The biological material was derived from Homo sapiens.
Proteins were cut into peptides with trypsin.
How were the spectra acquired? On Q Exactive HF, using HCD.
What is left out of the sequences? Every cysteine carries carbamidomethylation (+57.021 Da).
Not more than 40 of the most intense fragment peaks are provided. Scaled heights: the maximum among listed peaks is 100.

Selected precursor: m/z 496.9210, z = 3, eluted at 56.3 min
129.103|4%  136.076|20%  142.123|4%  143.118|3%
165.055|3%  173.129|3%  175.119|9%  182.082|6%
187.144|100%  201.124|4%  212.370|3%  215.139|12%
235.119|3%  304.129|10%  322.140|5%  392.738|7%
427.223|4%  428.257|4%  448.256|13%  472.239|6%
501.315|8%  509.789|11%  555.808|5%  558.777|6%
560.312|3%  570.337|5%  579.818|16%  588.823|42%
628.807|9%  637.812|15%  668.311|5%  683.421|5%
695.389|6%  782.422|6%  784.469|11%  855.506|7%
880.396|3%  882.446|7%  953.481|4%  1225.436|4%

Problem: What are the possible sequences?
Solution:
1. TIGTYATLS[Phospho]PTKR [99%]

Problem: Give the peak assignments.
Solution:
mz,ion
175.119,y1 +R
501.315,y4 +PTK
668.311,y5 +S[Phospho]
882.446,y7 +TL
953.481,y8 +A
558.777,y9²⁺ +Y
637.812,y11²⁺ +GT
215.139,b2 +TI
570.337,y5-H3PO4
683.421,y6-H3PO4
784.469,y7-H3PO4
392.738,y7-H3PO4²⁺
855.506,y8-H3PO4
428.257,y8-H3PO4²⁺
509.789,y9-H3PO4²⁺
560.312,y10-H3PO4²⁺
588.823,y11-H3PO4²⁺
628.807,y11-H2O²⁺
187.144,a2
304.129,int GTY-H2O
322.140,int GTY
136.076,Imm-Y

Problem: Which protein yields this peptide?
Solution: Catenin delta-2 (CTNND2, Q9UQB3), residues 352 to 364.

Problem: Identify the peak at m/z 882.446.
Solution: You are looking at y7 at m/z 882.446, which corresponds to the last 7 residues (TLSPTKR), charge 1+.